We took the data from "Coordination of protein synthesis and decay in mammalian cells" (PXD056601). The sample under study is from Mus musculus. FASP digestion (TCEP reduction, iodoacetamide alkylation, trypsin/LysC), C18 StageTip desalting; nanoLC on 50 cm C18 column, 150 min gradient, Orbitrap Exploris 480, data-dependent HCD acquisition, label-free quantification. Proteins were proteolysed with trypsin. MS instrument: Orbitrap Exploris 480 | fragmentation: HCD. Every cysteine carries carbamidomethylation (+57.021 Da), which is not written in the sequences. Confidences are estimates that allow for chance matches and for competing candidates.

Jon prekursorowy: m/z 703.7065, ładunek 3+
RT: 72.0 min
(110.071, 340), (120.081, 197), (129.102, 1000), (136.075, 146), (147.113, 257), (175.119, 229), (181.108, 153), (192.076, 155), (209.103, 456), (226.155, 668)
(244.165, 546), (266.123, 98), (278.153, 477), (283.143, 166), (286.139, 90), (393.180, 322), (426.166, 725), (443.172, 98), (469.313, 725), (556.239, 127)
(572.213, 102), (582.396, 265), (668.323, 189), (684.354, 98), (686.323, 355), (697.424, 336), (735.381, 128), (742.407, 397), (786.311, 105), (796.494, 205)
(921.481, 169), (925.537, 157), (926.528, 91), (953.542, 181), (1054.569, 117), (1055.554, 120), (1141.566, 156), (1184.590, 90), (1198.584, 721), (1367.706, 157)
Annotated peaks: 147.11 is y1+ +K | 244.17 is y2+ +P | 469.31 is y4+ +PK | 582.40 is y5+ +I | 697.42 is y6+ +D | 796.49 is y7+ +V | 925.54 is y8+ +E | 1054.57 is y9+ +E | 1367.71 is y12+ +PSE | 684.35 is y12++ | 742.41 is b7+ | 1184.59 is b11+ | 129.10 is y1-H2O+ | 226.16 is y2-H2O+ | 286.14 is int(N(deam)GL)
What it could be:
  LKN(deam)GLSQPSEEEVDIPKPK, probability 0.80
  LKNGLSQ(deam)PSEEEVDIPKPK, probability 0.10
Protein: Nucleolar RNA helicase 2 (Ddx21, Q9JIK5)
Position in protein: 184-202
Taxon: Mus musculus
Neutral mass: 2108.098 Da